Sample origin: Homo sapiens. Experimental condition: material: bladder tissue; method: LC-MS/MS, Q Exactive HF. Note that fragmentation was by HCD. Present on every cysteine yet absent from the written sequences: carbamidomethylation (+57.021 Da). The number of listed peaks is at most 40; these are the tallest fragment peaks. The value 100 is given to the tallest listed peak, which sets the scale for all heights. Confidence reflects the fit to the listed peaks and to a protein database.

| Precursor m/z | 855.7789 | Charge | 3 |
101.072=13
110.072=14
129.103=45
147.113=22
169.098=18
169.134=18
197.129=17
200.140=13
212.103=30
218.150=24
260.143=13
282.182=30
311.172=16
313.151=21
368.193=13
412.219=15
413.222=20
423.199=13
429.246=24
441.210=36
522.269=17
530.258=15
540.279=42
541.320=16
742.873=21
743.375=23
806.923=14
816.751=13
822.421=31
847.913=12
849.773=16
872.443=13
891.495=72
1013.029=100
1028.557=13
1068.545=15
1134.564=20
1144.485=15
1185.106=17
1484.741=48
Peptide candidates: {"VPNTQPAIMKPTEEHPAYTQIAK as its M+1 isotope": "strong"}
Modifications: none | Elemental formula: C114H182N30O35S | Monoisotopic mass: 2563.3105 Da | Cleavages seen: 12 of 22 | From protein: Secretory carrier-associated membrane protein 1 (SCAMP1, O15126) | Precursor neutral mass: 2564.315 Da (M+1 peak) | Order not fixed by the main ion series: P6-I8, P11-E14, P16-I21
Matched peaks: 101.072 [Q immonium]; 110.072 [H immonium]; 129.103 [y1-H2O]; 147.113 [y1]; 169.098 [internal PA]; 169.134 [a2]; 197.129 [b2]; 200.140 [y2-H2O]; 212.103 [internal PN]; 218.150 [y2]; 260.143 [internal MK]; 282.182 [internal PAI]; 311.172 [b3]; 313.151 [internal PNT]; 412.219 [b4]; 413.222 [internal PAIM]; 441.210 [internal PNTQ]; 522.269 [b5-H2O]; 540.279 [b5]; 541.320 [internal PAIMK]; 742.873 [y13++]; 743.375 [y13++ M+1]; 806.923 [y14++]; 822.421 [y22+++]; 849.773 [p-NH3+++]; 872.443 [y15++]; 891.495 [y8]; 1013.029 [y18++]; 1028.557 [y9]; 1068.545 [y19-NH3++]; 1484.741 [y13]